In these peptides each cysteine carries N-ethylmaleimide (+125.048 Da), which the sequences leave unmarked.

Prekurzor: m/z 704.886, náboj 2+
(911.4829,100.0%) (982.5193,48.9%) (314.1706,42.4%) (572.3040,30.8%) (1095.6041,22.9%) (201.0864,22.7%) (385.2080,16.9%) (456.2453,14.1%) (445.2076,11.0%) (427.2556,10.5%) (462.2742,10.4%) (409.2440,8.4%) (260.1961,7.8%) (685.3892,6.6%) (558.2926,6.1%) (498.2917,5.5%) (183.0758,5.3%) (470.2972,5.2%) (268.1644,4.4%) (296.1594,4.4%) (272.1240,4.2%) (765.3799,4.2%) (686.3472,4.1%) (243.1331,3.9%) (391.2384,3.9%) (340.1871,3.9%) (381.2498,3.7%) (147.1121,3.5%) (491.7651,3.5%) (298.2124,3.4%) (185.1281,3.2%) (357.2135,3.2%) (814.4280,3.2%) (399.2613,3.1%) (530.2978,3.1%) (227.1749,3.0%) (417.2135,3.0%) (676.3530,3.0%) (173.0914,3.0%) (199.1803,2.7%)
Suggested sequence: EAIIAPEIPQEAK
Chance of being right: 99%
Competing matches: -
Modified residues: none
Explained intensity: 80%
Bonds covered: 8 of 12
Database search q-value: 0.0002
Annotated peaks: 147.1121 y1, 572.3040 y5, 685.3892 y6, 814.4280 y7, 911.4829 y8, 456.2453 y8^2, 982.5193 y9, 491.7651 y9^2, 1095.6041 y10, 201.0864 b2, 314.1706 b3, 427.2556 b4, 498.2917 b5, 183.0758 b2-H2O, 296.1594 b3-H2O, 409.2440 b4-H2O, 173.0914 a2, 399.2613 a4, 470.2972 a5, 185.1281 internal AI, 199.1803 internal II-CO, 227.1749 internal II, 243.1331 internal EI, 298.2124 internal AII, 340.1871 internal PEI

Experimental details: The study covers Yarrowia lipolytica and Rhodotorula toruloides. Experimental condition: strain: IFO0880; material: cells; method: label-free data-dependent acquisition, Orbitrap Fusion Lumos. Digest: trypsin. Fragmentation used: HCD.